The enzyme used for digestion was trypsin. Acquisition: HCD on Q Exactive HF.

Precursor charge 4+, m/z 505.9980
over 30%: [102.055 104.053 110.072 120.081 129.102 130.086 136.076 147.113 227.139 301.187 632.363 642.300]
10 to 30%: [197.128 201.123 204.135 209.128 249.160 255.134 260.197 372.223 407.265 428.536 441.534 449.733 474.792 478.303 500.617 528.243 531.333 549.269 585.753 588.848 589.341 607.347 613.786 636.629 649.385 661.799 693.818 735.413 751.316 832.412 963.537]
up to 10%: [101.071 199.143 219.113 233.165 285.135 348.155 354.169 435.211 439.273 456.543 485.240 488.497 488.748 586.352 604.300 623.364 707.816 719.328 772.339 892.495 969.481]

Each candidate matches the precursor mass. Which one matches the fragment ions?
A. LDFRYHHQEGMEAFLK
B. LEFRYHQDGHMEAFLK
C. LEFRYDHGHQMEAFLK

A, sequence LDFRYHHQEGMEAFLK. b and y ions that find a matching peak: 16 for A, 11 for B and 11 for C.

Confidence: 99%
Interpreted peaks: y1 at 147.113; y2 at 260.197; y3 at 407.265; y3(2+) at 204.135; y4 at 478.303; y5 at 607.347; y15(3+) at 636.629; b6 at 832.412; b7 at 969.481; b7(2+) at 485.240; b8(2+) at 549.269; b9(2+) at 613.786; b10(2+) at 642.300; b10(3+) at 428.536; b11(2+) at 707.816; b12(2+) at 772.339; y1-H2O at 129.102; y1-NH3 at 130.086; y5-H2O at 589.341; a2 at 201.123; AF internal at 219.113; EAF internal at 348.155; FRYH internal at 604.300; immonium Q at 101.071; immonium E at 102.055; immonium M at 104.053; immonium H at 110.072; immonium F at 120.081; immonium Y at 136.076